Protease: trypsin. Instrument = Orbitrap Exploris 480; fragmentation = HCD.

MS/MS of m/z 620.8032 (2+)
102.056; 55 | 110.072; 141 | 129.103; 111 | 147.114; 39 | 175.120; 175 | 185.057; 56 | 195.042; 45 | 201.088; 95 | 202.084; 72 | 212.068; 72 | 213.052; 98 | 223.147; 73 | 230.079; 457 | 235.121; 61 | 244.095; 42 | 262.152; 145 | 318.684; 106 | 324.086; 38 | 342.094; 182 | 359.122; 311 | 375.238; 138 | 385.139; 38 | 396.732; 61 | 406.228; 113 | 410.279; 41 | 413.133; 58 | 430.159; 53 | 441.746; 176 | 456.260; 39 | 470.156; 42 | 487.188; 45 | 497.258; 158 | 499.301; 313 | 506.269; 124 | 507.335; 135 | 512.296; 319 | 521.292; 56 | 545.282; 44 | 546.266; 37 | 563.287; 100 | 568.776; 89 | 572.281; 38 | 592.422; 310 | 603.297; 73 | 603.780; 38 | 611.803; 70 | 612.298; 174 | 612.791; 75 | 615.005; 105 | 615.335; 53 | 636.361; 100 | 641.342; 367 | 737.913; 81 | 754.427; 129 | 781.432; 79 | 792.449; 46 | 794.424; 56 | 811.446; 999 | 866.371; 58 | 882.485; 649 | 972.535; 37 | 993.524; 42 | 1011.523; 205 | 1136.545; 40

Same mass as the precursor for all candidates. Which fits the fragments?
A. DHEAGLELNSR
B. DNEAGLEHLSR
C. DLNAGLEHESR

DNEAGLEHLSR, labeled B.

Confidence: firm
Fragment matches: 811.446 [y7], 882.485 [y8], 230.079 [b2], 641.342 [y5], 512.296 [y4], 359.122 [b3], 1011.523 [y9], 342.094 [b3-NH3], 441.746 [y8²⁺], 175.120 [y1], 612.298 [parent-NH3²⁺], 497.258 [y9-H2O²⁺], 262.152 [y2], 110.072 [H immonium], 375.238 [y3], 754.427 [y6], 506.269 [y9²⁺], 406.228 [y7²⁺], 563.287 [y10²⁺], 213.052 [b2-NH3], 201.088 [internal EA], 202.084 [a2], 212.068 [b2-H2O], 611.803 [parent-H2O²⁺], 866.371 [b8], 413.133 [b4-NH3], 794.424 [y7-NH3], 102.056 [E immonium], 430.159 [b4], 487.188 [b5], 244.095 [internal NE], 993.524 [y9-H2O], 470.156 [b5-NH3]